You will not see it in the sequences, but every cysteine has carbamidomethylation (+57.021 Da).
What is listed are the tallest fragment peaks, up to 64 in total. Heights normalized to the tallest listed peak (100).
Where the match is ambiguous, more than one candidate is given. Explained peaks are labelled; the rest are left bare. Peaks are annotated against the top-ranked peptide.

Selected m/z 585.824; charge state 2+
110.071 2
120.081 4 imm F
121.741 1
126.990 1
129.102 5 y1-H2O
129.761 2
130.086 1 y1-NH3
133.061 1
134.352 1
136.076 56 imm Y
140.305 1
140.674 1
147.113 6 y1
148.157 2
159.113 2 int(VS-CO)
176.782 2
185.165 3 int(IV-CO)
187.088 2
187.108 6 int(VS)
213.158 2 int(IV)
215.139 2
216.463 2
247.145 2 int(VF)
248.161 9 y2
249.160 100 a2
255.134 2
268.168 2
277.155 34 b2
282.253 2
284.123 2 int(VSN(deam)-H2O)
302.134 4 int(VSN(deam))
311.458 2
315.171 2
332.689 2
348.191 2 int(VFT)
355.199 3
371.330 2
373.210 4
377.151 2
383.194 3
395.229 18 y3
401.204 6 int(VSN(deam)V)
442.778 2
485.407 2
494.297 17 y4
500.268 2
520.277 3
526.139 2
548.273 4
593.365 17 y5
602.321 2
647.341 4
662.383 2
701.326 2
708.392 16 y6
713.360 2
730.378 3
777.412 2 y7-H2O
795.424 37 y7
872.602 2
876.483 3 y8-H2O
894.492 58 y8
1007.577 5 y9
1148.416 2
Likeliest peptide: YIVSN(deam)VVFTK - almost certain
PTMs: deamidation on N5
Elemental formula: C56H87N11O16
Monoisotopic mass: 1169.6332 Da
Intensity explained: 84%
Cleavages seen: 9 of 9
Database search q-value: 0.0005
Source protein: Hypothetical lipoprotein (Fjoh_5006, A5F9W8)
Protein positions: 70-79
Residues whose order the peaks leave open: none

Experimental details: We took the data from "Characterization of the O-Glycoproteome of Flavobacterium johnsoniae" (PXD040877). The sample was prepared from Flavobacterium johnsoniae UW101. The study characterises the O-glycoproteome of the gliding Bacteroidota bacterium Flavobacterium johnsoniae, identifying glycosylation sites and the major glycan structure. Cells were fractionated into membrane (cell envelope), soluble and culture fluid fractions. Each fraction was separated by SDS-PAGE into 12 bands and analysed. Recorded for this sample: strain: UW101; extract: SDS-PAGE gel bands, trypsin digest. The digesting enzyme was trypsin. The data come from Orbitrap Fusion Lumos.